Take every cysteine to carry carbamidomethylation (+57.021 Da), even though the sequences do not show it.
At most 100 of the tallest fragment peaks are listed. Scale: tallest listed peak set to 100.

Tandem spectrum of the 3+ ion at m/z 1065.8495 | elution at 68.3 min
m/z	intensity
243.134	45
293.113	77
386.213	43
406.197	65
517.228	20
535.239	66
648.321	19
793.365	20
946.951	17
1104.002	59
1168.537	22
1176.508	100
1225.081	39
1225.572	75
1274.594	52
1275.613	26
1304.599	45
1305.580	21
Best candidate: EIYELVLEAQDAAFAEVKPGNDFMEPNR (90%)
Modifications: none; Explained intensity: 88%; Backbone bonds with an ion: 13 of 27; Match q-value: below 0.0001; Protein: Xaa-Pro aminopeptidase (pepP, Q1DAR8); Position in protein: 350-377; Measured neutral mass: 3194.527 Da; Order not fixed by the main ion series: E1-I2, A9-D11, A12-V17, P19-D22, M24-E25, P26-R28
Fragment assignments: 386.213: y3+; 793.365: y6+; 1176.508: y10+; 1304.599: y11+; 946.951: y17++; 1104.002: y20++; 1168.537: y21++; 1225.081: y22++; 1274.594: y23++; 243.134: b2+; 406.197: b3+; 535.239: b4+; 648.321: b5+; 1275.613: b23++; 517.228: b4-H2O+; 293.113: YE internal

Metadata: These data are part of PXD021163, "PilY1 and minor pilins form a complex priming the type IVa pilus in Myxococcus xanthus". The analysed material came from Myxococcus xanthus DK 1622. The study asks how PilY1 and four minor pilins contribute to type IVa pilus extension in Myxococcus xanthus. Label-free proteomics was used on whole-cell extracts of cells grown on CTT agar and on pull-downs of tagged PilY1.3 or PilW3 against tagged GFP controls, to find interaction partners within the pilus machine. Recorded for this sample: strain: DK1622 derivative. The proteins underwent trypsin digestion. The instrument used was Q Exactive.